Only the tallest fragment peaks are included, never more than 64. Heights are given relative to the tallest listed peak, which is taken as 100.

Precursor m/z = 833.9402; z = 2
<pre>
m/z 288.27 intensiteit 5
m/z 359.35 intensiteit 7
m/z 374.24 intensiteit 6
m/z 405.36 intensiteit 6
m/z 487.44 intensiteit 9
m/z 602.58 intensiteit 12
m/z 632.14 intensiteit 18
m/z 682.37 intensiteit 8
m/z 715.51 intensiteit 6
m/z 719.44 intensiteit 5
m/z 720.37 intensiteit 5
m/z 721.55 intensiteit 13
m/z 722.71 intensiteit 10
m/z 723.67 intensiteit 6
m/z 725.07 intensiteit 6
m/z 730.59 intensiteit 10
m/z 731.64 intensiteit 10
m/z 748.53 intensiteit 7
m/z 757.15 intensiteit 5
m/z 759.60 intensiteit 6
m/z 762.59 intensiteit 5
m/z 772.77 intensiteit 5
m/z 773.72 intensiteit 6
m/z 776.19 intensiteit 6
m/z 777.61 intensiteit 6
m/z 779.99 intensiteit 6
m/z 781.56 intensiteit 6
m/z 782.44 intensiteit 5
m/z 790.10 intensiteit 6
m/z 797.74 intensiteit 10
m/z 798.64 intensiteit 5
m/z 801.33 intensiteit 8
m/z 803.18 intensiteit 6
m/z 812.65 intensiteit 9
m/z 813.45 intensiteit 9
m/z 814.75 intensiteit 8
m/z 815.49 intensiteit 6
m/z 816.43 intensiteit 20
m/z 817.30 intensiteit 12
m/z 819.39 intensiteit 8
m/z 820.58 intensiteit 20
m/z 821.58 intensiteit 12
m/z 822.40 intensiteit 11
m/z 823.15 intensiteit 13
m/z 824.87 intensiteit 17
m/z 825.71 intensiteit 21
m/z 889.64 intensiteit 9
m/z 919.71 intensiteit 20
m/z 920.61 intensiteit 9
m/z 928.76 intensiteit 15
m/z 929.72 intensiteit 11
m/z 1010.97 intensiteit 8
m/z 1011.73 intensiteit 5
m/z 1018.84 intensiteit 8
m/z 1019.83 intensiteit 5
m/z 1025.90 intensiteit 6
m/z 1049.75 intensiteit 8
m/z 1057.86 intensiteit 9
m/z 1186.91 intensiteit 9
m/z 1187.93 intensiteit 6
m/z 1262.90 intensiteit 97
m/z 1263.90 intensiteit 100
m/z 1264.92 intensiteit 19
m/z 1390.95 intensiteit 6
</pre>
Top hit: FGTVPFVVVSSEEAAK
Certainty: 90%
Elemental formula: C77H119N17O24; Precursor error: +2.7 ppm; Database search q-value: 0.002
Labelled peaks: 288.27 = b3-H2O, 405.36 = b4, 632.14 = y12++, 721.55 = y7, 730.59 = b7-H2O, 748.53 = b7, 820.58 = y8, 821.58 = y8 M+1, 824.87 = parent-H2O++, 919.71 = y9, 920.61 = y9 M+1, 928.76 = b9-H2O, 929.72 = b9-H2O M+1, 1018.84 = y10, 1019.83 = y10 M+1, 1262.90 = y12

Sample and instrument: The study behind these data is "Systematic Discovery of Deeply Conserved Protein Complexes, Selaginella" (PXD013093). The sample originates from Selaginella moellendorffii. The sample was digested using trypsin. Instrument used: Orbitrap Fusion Lumos. Fragment tolerance: 0.5 m/z.